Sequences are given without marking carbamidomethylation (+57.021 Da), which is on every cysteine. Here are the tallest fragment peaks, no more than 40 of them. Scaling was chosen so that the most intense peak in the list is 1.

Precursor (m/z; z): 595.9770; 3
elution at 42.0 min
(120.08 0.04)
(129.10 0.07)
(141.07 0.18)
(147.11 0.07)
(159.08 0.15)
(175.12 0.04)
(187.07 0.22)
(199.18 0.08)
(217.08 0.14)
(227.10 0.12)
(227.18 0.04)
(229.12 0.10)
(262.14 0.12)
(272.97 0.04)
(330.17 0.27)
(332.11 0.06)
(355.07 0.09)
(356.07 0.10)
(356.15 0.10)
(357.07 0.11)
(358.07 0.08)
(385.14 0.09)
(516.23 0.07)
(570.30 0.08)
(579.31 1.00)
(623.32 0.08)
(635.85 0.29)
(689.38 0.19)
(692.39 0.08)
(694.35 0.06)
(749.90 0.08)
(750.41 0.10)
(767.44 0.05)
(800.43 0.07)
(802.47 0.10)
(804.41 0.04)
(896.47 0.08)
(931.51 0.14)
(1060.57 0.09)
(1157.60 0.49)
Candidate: ADTDLLPEEIGKLEDK, probability 0.99
Modified residues: none
Precursor error: +2.7 ppm
Share of listed intensity explained: 81%
Cleavages seen: 11 of 15
Protein: Sorting nexin-7 (SNX7, Q9UNH6)
Taxon: Homo sapiens
Order not fixed by the main ion series: A1-D2, G11-E14
Assigned peaks: 129.10 -> y(1)-H2O, 147.11 -> y(1), 159.08 -> a(2), 187.07 -> b(2), 199.18 -> internal LL-CO, 217.08 -> internal DT, 227.10 -> internal PE, 227.18 -> internal LL, 229.12 -> internal DL, 262.14 -> y(2), 330.17 -> internal TDL, 332.11 -> internal DTD, 356.15 -> internal PEE, 385.14 -> b(4)-H2O, 516.23 -> b(5), 570.30 -> y(10)-H2O^2, 579.31 -> y(10)^2, 635.85 -> y(11)^2, 689.38 -> y(6), 692.39 -> y(12)^2, 749.90 -> y(13)^2, 750.41 -> y(13)^2+i, 800.43 -> y(14)^2, 802.47 -> y(7), 931.51 -> y(8), 1060.57 -> y(9), 1157.60 -> y(10)

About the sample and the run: Sample origin: Homo sapiens. The protein sample was treated with trypsin for digestion. Fragmentation type: HCD.